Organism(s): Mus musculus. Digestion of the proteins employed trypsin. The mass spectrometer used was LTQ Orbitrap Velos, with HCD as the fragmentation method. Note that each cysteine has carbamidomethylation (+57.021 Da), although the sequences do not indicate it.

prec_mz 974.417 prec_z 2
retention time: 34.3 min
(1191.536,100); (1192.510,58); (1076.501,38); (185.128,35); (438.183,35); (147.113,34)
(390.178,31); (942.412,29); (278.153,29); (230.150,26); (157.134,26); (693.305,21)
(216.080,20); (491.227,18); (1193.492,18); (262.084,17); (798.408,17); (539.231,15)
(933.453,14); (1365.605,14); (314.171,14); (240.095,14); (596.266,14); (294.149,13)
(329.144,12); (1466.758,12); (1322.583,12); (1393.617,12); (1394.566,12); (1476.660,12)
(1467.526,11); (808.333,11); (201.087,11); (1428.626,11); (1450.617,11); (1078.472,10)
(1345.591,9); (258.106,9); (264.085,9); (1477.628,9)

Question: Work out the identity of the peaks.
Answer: 147.113 y1, 278.153 y2, 438.183 y3, 539.231 y4, 185.128 b2, 314.171 b3, 798.408 b7, 1076.501 b9, 1191.536 b10, 596.266 b10^2, 693.305 y6-CH4SO, 808.333 y7-CH4SO, 1345.591 b12-CH4SO, 157.134 a2, 942.412 parent-CH4SO^2, 201.087 internal AE, 258.106 internal EQ, 262.084 internal TC, 329.144 internal AEQ

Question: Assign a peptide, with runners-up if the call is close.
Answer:
* LAEQAERYDDM(ox)ATCMK | 0.90
* LAEQAERYDDMATCM(ox)K | 0.10

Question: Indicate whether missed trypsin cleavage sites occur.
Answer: Missed sites: 1, after R7.

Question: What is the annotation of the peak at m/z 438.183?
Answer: The ion y3 accounts for m/z 438.183: the last 3 residues (CMK), charge 1+.

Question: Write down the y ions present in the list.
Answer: y1, y2, y3 and y4.